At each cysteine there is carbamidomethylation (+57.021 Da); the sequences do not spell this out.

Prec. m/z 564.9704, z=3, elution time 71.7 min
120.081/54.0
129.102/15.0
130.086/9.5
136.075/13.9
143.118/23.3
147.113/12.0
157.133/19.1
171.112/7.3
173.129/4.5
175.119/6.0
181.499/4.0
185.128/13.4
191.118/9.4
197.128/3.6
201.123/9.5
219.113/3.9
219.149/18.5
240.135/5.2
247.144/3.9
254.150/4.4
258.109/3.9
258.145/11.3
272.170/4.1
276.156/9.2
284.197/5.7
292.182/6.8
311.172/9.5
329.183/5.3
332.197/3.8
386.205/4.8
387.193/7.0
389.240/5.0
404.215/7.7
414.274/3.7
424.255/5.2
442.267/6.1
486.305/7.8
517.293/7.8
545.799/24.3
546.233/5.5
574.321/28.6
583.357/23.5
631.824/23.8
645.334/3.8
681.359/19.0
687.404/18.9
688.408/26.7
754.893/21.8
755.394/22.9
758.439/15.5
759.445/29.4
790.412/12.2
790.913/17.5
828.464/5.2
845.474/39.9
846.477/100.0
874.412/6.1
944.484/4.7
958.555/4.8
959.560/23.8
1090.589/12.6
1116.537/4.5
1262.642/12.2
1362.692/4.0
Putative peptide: IAFVGDGPYRVELEK (confident)
Mods: none | Chemical formula: C78H121N19O23 | Error: +0.6 ppm | Neutral mass: 1691.889 Da
Fragment matches: y1 = 147.113, y2 = 276.156, y3 = 389.240, y8 2+ = 517.293, y9 = 1090.589, y9 2+ = 545.799, y11 = 1262.642, y11 2+ = 631.824, y12 2+ = 681.359, y13 2+ = 754.893, y14 2+ = 790.412, b2 = 185.128, b3 = 332.197, y1-H2O = 129.102, y1-NH3 = 130.086, y2-H2O = 258.145, a2 = 157.133, PYRVE internal = 645.334, immonium F = 120.081, immonium Y = 136.075, y13 2+ M+1 = 755.394, y14 2+ M+1 = 790.913

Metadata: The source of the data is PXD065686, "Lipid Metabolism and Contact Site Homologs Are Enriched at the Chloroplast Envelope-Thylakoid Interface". Species: Lathyrus oleraceus. Sample details: material: chloroplast membrane fraction; extract: sucrose gradient membrane fraction, in-gel tryptic digest. Digestion of the proteins employed trypsin. Instrument | Orbitrap Eclipse.